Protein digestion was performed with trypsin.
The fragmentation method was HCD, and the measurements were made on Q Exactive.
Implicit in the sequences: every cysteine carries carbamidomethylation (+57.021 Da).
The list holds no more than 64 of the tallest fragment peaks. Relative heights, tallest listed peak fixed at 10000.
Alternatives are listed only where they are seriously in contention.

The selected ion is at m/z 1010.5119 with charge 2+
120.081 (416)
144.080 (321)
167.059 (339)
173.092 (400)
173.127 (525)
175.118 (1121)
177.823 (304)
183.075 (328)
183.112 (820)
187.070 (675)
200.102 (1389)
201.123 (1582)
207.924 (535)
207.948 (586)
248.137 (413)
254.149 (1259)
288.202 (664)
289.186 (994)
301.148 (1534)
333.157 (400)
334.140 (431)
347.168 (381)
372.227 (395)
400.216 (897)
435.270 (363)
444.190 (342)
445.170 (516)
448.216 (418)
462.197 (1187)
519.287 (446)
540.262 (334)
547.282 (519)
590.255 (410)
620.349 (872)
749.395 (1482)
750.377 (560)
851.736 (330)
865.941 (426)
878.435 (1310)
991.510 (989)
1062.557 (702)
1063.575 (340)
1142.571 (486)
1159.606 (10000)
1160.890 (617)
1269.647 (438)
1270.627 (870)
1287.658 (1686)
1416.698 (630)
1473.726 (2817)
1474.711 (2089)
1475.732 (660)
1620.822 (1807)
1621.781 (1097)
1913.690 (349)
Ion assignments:
mz,ion
175.12,y1
288.20,y2
435.27,y3
620.35,y5
749.40,y6
878.44,y7
991.51,y8
1062.56,y9
1159.61,y10
1287.66,y11
1416.70,y12
1473.73,y13
1620.82,y14
201.12,b2
400.22,b4
547.28,b5
1142.57,b11
1269.65,y11-H2O
1270.63,y11-NH3
865.94,y15-H2O++
183.11,b2-H2O
254.15,b3-H2O
173.13,a2
519.29,a5
173.09,int. TA
187.07,int. GE
200.10,int. AQ
301.15,int. TAQ
333.16,int. QFG
334.14,int. FGE
347.17,int. AQF
448.22,int. TAQF
462.20,int. QFGE
540.26,int. PALEE
120.08,F immonium
Ranked matches:
1. VTAQFGEQPALEEANFIR [99%]
Modified residues: none | Molecular formula: C90H138N24O29 | Calculated mass: 2019.0062 Da | Precursor error: +1.5 ppm | Share of listed intensity explained: 78% | Bond coverage: 14 of 17 | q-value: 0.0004 | Neutral mass: 2019.009 Da | Termini: one end was not made by the enzyme